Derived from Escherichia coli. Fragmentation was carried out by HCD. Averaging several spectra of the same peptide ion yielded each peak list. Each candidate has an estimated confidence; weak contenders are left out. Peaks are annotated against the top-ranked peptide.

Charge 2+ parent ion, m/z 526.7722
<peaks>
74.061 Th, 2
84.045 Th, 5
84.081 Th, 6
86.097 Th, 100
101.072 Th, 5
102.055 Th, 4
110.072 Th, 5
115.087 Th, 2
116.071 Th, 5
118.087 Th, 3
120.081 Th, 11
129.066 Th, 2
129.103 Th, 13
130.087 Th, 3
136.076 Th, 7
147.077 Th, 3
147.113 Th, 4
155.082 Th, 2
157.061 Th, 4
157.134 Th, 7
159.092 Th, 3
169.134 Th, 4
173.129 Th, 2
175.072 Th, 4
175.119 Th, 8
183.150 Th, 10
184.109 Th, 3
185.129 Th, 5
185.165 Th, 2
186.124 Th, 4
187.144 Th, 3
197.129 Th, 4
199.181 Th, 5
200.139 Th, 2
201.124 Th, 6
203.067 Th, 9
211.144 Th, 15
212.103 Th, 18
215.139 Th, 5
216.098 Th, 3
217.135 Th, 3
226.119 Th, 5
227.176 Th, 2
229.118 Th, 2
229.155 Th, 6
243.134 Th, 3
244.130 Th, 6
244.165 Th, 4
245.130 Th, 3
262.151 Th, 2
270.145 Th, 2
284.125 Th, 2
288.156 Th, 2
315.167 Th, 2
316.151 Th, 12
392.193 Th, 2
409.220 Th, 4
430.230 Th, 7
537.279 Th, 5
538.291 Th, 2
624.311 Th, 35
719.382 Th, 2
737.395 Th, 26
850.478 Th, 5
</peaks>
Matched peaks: 86.10 is immonium L/I; 624.31 is y(5); 737.40 is y(6); 316.15 is b(3); 120.08 is immonium F; 203.07 is b(2); 175.12 is y(1); 201.12 is internal-LS; 199.18 is internal-IL-CO; 84.05 is immonium Q-NH3; 537.28 is y(4); 101.07 is immonium Q; 850.48 is y(7); 175.07 is a(2); 409.22 is y(3); 216.10 is internal-SQ; 262.15 is y(2); 288.16 is a(3); 173.13 is internal-LS-CO; 229.12 is internal-DI; 227.18 is internal-IL; 719.38 is y(6)-H2O; 538.29 is y(4) iso1; 392.19 is y(3)-NH3
First choice: SDILSQFSR
Estimated confidence: 99%
Chemical formula: C45H73N13O16 | Monoisotopic mass: 1051.5298 Da | Bond coverage: 7 of 8 | Order not fixed by the main ion series: S1-D2